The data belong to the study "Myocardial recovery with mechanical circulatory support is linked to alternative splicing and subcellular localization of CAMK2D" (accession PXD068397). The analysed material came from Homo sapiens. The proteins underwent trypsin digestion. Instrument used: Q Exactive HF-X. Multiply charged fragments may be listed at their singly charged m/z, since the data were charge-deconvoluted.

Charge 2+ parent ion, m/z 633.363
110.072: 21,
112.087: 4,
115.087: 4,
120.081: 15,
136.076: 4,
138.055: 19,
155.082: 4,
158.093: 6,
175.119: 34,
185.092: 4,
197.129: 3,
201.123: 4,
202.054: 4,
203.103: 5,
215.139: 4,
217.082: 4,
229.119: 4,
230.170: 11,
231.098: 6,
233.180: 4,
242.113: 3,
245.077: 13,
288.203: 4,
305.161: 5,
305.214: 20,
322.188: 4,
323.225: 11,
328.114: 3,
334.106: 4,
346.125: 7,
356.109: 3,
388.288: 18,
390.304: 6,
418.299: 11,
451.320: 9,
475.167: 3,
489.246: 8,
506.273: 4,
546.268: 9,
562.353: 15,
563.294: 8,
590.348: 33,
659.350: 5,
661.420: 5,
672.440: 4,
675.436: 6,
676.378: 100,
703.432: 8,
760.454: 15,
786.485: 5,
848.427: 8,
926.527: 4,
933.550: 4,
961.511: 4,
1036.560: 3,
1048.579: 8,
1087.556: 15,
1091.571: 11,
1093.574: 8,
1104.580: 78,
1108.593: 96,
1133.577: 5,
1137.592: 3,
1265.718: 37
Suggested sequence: [TMTpro]-LGDLGPSFR (99%)
Calculated mass: 1264.7100 Da
Share of listed intensity explained: 46%
Bond coverage: 6 of 8
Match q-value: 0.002
Protein match: Perilipin-4 (PLIN4, Q96Q06)
Residues: 1195-1203
Neutral mass: 1264.711 Da
Order not fixed by the main ion series: G2-D3, P6-S7
Fragment matches: y1 +R = 175.119; y2 +F = 322.188; y4 +PS = 506.273; y5 +G = 563.294; y6 +L = 676.378; y8 +GD = 848.427; b1 +[TMTpro]-L = 418.299; b3 +GD = 590.348; b4 +L = 703.432; b5 +G = 760.454; y1-NH3 = 158.093; y2-NH3 = 305.161; y4-NH3 = 489.246; y5-NH3 = 546.268; y6-NH3 = 659.350; b7-H2O = 926.527; a1 = 390.304; a3 = 562.353; a4 = 675.436; p = 1265.718; GPS internal = 242.113; R-NH3 immonium = 112.087; F immonium = 120.081; whole tag = 305.214